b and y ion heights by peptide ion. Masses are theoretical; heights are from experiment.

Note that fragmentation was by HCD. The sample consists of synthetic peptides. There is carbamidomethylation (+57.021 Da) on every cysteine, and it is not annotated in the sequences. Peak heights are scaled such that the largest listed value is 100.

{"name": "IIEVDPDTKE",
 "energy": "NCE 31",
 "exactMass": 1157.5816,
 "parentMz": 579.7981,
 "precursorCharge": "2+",
 "peak_list": [[227.1754, 57, "b2"], [276.1554, 11, "y2"], [356.2180, 22, "b3"], [377.2031, 20, "y3"], [570.3134, 11, "b5"], [589.2828, 88, "y5"], [704.3098, 30, "y6"], [803.3781, 36, "y7"], [932.4207, 100, "y8"], [1045.5048, 29, "y9"]]}

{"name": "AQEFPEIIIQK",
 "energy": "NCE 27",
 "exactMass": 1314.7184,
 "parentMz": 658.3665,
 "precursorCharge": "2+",
 "peak_list": [[147.1128, 3, "y1"], [200.1030, 57, "b2"], [275.1714, 5, "y2"], [329.1456, 45, "b3"], [388.2554, 9, "y3"], [420.7631, 10, "y7++"], [476.2140, 12, "b4"], [494.2973, 3, "y8++"], [501.3395, 8, "y4"], [622.8479, 2, "y10++"], [743.4662, 4, "y6"], [815.3934, 2, "b7"], [840.5189, 100, "y7"], [928.4775, 2, "b8"], [987.5873, 35, "y8"], [1041.5615, 1, "b9"], [1116.6299, 55, "y9"]]}

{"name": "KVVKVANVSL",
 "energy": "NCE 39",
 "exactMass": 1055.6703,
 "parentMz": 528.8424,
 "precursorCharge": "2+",
 "peak_list": [[132.1019, 57, "y1"], [219.1339, 100, "y2"], [228.1707, 29, "b2"], [318.2024, 3, "y3"], [327.2391, 38, "b3"], [370.2449, 3, "b7++"], [419.7791, 3, "b8++"], [455.3340, 10, "b4"], [463.2951, 3, "b9++"], [554.4025, 9, "b5"], [625.4396, 9, "b6"], [730.4457, 3, "y7"], [739.4825, 17, "b7"], [829.5142, 4, "y8"], [838.5509, 9, "b8"], [925.5829, 1, "b9"]]}

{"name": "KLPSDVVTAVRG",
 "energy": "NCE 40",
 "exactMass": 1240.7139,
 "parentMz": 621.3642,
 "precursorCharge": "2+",
 "peak_list": [[232.1404, 5, "y2"], [242.1863, 10, "b2"], [331.2088, 5, "y3"], [402.2459, 11, "y4"], [500.7747, 10, "y10++"], [503.2936, 39, "y5"], [602.3621, 51, "y6"], [701.4304, 54, "y7"], [816.4574, 36, "y8"], [903.4894, 61, "y9"], [1000.5422, 100, "y10"], [1113.6262, 7, "y11"]]}

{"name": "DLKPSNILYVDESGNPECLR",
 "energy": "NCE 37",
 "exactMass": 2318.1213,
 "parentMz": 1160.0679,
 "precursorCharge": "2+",
 "peak_list": [[175.1190, 33, "y1"], [229.1183, 6, "b2"], [288.2030, 8, "y2"], [357.2133, 8, "b3"], [448.2337, 32, "y3"], [454.2660, 8, "b4"], [541.2980, 6, "b5"], [655.3409, 5, "b6"], [674.3290, 50, "y5"], [768.4250, 13, "b7"], [788.3719, 6, "y6"], [845.3934, 18, "y7"], [932.4254, 45, "y8"], [933.4385, 21, "y16++"], [1061.4680, 100, "y9"], [1176.4950, 72, "y10"], [1275.5634, 65, "y11"], [1438.6267, 77, "y12"], [1551.7108, 55, "y13"], [1664.7948, 9, "y14"], [1778.8378, 6, "y15"], [1865.8698, 5, "y16"], [1962.9226, 27, "y17"]]}

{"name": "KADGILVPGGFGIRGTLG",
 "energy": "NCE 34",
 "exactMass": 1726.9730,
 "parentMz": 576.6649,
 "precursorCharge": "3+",
 "peak_list": [[189.1234, 10, "y2"], [200.1394, 2, "b2"], [299.6816, 1, "b6++"], [315.1663, 6, "b3"], [372.1878, 2, "b4"], [410.7374, 2, "y8++"], [485.2718, 25, "b5"], [503.2936, 7, "y5"], [516.2853, 100, "y11++"], [565.8195, 1, "y12++"], [598.3559, 45, "b6"], [616.3777, 5, "y6"], [673.3992, 26, "y7"], [691.4012, 1, "b14++"], [697.4243, 39, "b7"], [770.4357, 3, "b16++"], [820.4676, 6, "y8"], [877.4890, 11, "y9"], [908.5200, 4, "b10"], [934.5105, 27, "y10"], [1031.5632, 24, "y11"]]}

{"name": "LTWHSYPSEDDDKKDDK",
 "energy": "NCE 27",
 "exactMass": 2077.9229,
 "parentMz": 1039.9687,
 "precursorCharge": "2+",
 "peak_list": [[262.1397, 24, "y2"], [377.1667, 15, "y3"], [505.2617, 19, "y4"], [538.2772, 38, "b4"], [625.3093, 34, "b5"], [633.3566, 31, "y5"], [748.3835, 16, "y6"], [788.3726, 50, "b6"], [839.8632, 59, "y14++"], [863.4105, 14, "y7"], [909.4025, 30, "b15++"], [932.9028, 41, "y15++"], [966.9160, 63, "b16++"], [983.4267, 11, "y16++"], [1216.5270, 11, "b10"], [1291.5648, 100, "y11"], [1446.5808, 19, "b12"], [1454.6282, 32, "y12"], [1541.6602, 37, "y13"]]}